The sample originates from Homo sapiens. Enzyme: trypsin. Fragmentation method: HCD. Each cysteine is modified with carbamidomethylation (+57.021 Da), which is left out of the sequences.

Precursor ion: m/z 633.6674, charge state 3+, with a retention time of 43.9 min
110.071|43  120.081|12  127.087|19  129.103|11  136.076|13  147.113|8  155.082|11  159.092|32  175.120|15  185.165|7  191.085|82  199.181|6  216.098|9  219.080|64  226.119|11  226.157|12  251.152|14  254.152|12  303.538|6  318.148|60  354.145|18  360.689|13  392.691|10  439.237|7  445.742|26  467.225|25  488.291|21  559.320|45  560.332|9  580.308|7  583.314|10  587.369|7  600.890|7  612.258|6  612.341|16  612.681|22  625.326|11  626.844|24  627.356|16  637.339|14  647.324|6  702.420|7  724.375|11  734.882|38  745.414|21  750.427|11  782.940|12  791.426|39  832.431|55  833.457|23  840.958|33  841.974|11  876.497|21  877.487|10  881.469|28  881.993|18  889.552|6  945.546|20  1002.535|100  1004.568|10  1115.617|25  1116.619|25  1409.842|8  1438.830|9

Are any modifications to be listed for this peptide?
Yep: oxidation on M1.

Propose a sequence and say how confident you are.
{"M[Oxidation]AVISEHLGLSWAELAR": "almost certain, 99%"}

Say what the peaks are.
110.071 H immonium, 155.082 b2-CH4SO+, 159.092 W immonium, 175.120 y1+, 191.085 a2+, 219.080 b2+, 251.152 internal HL, 254.152 b3-CH4SO+, 318.148 b3+, 392.691 b7++, 467.225 internal ISEH, 559.320 y5+, 583.314 b6-CH4SO+, 626.844 y11++, 734.882 y13++, 791.426 y14++, 832.431 y7+, 833.457 b8-CH4SO+, 840.958 y15++, 1002.535 y9+, 1115.617 y10+, 1116.619 y10+ iso1

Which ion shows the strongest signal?
The peak at m/z 1002.535 is assigned to y9+, which represents the last 9 residues (GLSWAELAR), charge 1+.

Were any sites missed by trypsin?
The peptide contains none.